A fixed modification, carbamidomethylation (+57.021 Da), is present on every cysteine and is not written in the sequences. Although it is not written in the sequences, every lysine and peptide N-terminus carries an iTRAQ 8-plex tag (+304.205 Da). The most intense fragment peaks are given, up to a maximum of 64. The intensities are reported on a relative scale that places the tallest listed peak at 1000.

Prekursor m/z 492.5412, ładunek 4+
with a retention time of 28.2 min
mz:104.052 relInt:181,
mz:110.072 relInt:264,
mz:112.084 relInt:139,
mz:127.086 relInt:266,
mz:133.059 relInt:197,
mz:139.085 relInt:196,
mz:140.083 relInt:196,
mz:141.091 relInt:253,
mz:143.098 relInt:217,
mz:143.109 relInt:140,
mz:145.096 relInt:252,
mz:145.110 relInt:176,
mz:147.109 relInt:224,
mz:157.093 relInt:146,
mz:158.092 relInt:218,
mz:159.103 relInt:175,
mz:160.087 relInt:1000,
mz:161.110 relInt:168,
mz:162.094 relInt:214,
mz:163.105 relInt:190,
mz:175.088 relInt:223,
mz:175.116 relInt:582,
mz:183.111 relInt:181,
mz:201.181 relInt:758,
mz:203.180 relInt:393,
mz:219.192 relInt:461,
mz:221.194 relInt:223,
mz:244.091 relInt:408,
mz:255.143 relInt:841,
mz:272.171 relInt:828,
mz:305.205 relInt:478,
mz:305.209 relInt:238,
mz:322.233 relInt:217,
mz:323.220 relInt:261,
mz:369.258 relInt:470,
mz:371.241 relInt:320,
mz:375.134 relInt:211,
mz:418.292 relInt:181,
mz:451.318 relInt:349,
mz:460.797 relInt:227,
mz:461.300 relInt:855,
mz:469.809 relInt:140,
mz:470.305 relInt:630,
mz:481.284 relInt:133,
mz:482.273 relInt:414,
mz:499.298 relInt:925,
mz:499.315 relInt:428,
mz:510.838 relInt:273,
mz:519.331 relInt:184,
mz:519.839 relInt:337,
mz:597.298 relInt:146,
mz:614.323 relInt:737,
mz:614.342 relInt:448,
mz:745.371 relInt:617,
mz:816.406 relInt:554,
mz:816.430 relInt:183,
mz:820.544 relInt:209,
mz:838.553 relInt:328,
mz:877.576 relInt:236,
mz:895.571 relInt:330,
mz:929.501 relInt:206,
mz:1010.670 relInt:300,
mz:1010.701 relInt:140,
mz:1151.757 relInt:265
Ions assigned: [(175.116, "y1 +R"), (272.171, "y2 +P"), (371.241, "y3 +V"), (499.298, "y4 +Q"), (614.323, "y5 +D"), (745.371, "y6 +M"), (816.406, "y7 +A"), (929.501, "y8 +L"), (369.258, "b1++ +K"), (838.553, "b2 +T"), (470.305, "b3++ +T"), (519.839, "b4++ +V"), (1151.757, "b5 +L"), (158.092, "y1-NH3"), (255.143, "y2-NH3"), (481.284, "y4-H2O"), (482.273, "y4-NH3"), (597.298, "y5-NH3"), (820.544, "b2-H2O"), (461.300, "b3-H2O++"), (510.838, "b4-H2O++"), (244.091, "DQ internal"), (375.134, "MDQ internal"), (104.052, "imm(M)"), (305.209, "cleaved tag")]
Best match: KTTVLAMDQVPR (prob. 0.99)
Modified residues: only the fixed ones
Monoisotopic mass: 1966.1495 Da
Precursor error: -7.0 ppm
Cleavages seen: 11 of 11
Precursor neutral mass: 1966.136 Da
Stretches of unproven order: none

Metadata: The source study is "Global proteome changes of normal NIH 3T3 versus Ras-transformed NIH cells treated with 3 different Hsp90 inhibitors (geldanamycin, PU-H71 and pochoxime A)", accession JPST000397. Origin (species): Mus musculus. Proteins were subjected to digestion with trypsin. What were the spectra measured on? TripleTOF 5600.